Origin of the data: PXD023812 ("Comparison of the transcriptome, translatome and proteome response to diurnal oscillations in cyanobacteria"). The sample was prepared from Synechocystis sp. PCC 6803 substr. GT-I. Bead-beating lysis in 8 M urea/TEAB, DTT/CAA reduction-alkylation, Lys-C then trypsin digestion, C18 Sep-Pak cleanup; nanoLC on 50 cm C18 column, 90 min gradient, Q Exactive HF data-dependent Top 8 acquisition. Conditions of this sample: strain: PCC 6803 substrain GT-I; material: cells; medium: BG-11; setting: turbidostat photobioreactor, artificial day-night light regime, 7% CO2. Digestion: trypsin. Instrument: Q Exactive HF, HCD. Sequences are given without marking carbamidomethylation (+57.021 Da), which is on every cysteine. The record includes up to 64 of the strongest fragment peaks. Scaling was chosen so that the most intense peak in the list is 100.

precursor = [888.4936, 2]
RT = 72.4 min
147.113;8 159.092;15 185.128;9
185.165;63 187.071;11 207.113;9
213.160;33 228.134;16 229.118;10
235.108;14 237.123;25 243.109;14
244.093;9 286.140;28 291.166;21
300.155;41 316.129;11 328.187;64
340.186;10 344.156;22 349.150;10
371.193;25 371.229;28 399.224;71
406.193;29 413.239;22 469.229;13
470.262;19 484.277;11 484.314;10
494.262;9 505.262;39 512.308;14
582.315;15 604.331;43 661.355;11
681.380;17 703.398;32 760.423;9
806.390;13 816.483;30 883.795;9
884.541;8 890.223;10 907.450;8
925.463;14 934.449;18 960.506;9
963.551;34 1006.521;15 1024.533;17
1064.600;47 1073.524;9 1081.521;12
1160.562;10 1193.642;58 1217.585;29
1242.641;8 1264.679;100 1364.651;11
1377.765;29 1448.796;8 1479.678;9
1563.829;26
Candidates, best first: {"IVDALAETFLVVVDSGK": "99%"}
Molecular formula: C81H134N18O26; Calculated mass: 1774.9717 Da; Precursor error: +0.6 ppm; Matched intensity: 67%; Bonds covered: 14 of 16; Source protein: Ribose-5-phosphate isomerase A (rpiA, Q55766); Residues: 113-129; Taxon: Synechocystis sp.
Peak labels:
147.113: y1 +K
291.166: y3 +SG
406.193: y4 +D
505.262: y5 +V
604.331: y6 +V
703.398: y7 +V
816.483: y8 +L
963.551: y9 +F
1064.600: y10 +T
1193.642: y11 +E
1264.679: y12 +A
1377.765: y13 +L
1448.796: y14 +A
1563.829: y15 +D
213.160: b2 +IV
328.187: b3 +D
399.224: b4 +A
512.308: b5 +L
960.506: b9
185.165: a2
371.229: a4
484.314: a5
185.128: internal AL
187.071: internal DA
286.140: internal VDA
300.155: internal DAL
371.193: internal DALA
413.239: internal VVVD
Apparently also in the isolation window: INADFGSFDAFVEAFK/2 at m/z 889.43, with b2 228.134, y4 494.262, y9 1073.524, y10 1160.562, y11 1217.585, y12 1364.651, y13 1479.678